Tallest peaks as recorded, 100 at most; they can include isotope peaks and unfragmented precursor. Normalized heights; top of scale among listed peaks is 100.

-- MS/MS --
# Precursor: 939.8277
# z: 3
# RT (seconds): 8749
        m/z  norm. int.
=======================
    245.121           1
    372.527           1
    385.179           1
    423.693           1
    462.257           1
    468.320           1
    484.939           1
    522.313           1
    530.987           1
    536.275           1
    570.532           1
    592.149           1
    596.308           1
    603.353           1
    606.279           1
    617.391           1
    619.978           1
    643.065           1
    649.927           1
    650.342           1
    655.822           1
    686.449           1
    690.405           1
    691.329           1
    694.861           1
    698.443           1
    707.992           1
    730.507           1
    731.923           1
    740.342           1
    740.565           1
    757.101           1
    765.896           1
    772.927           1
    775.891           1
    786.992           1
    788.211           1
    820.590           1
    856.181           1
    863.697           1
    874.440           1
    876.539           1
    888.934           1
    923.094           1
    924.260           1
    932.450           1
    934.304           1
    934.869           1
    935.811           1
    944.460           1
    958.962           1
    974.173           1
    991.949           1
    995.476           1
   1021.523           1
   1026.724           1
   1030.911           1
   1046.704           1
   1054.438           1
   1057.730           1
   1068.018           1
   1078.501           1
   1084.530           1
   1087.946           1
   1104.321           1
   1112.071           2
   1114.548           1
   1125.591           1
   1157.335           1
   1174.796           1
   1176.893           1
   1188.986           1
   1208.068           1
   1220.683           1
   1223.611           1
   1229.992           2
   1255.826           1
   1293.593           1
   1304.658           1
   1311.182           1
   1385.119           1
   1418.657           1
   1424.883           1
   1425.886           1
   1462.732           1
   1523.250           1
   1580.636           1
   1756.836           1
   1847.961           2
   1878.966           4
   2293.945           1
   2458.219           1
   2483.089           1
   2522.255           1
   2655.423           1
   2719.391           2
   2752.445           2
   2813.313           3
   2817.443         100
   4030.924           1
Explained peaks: y4 522.31, y7 +ILQ 876.54, y21 2522.26, y22^2+ +V 1311.18, b6 596.31, b19^2+ 1084.53, y2-NH3 245.12, b12-NH3 1293.59, b16-H2O^2+ 888.93, precursor 2817.44
Matches:
  VPVGDQPPDIEYQIKDM[Oxidation]ILQFISR | 60%
Measured neutral mass: 2816.461 Da

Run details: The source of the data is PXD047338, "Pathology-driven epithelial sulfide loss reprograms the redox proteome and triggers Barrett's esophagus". The analysed material came from Homo sapiens. Digested with trypsin. Instrument used: timsTOF Pro 2.